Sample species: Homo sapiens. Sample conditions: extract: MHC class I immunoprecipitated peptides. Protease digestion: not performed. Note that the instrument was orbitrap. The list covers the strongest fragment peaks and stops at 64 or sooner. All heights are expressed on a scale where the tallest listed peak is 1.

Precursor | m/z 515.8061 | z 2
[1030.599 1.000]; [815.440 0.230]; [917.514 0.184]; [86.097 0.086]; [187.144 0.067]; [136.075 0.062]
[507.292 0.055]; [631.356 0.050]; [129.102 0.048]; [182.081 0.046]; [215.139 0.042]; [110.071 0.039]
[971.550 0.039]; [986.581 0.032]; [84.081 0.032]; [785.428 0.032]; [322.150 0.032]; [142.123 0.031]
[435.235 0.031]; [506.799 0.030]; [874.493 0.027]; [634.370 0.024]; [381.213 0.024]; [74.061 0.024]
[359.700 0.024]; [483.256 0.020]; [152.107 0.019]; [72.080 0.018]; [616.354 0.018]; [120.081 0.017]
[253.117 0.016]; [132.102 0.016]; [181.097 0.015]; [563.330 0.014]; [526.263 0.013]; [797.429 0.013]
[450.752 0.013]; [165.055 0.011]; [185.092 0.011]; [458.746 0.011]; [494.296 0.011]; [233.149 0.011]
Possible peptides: {"KALSHLKSF": "very likely"}
Modifications: none
Elemental formula: C48H79N13O12
Error: +0.5 ppm
Intensity explained: 55%
Bonds covered: 5 of 8
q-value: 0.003
Source protein: Zinc finger protein 441 (ZNF441, Q8N8Z8)
Protein positions: 482-490
Organism: Homo sapiens
Precursor neutral mass: 1029.598 Da
Order taken from the database: K1-L3, S8-F9
Fragment matches: 1030.599: precursor, 86.097: L/I immonium, 507.292: precursor-NH3^2, 631.356: y5, 110.071: H immonium, 84.081: K-NH3 immonium, 506.799: precursor-H2O^2, 381.213: y3, 359.700: y6^2, 120.081: F immonium, 253.117: y2, 494.296: y4